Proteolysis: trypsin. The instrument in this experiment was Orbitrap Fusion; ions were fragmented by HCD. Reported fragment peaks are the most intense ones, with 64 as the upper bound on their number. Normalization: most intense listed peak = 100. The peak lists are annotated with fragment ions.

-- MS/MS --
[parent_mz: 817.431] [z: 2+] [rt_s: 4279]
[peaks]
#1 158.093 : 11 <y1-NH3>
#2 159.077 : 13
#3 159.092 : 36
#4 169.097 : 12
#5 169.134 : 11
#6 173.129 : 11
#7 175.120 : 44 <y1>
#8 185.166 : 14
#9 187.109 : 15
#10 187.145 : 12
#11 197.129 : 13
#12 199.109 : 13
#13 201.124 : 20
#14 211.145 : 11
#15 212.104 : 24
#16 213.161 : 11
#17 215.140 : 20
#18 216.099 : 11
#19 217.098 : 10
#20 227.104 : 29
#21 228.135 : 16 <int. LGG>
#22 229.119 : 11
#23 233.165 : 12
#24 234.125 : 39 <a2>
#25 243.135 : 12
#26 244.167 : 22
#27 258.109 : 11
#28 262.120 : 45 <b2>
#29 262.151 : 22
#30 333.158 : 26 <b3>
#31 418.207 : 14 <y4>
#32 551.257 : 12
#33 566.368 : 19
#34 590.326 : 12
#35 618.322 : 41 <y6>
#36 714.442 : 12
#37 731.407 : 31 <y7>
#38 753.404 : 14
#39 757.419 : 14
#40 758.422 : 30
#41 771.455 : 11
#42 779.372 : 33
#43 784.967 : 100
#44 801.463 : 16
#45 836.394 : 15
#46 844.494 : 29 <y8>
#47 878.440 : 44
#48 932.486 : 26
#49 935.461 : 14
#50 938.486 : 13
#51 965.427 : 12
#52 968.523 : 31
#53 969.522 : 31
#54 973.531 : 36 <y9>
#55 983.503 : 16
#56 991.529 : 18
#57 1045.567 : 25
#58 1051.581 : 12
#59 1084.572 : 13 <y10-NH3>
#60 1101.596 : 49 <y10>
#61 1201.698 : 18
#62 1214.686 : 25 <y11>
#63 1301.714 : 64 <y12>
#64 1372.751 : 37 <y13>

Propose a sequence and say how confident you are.
NFASLQELLSLGGER
Probability correct: 99%

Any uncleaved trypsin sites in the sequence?
No missed sites.

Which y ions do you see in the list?
y1, y4, y6, y7, y8, y9, y10, y11, y12 and y13.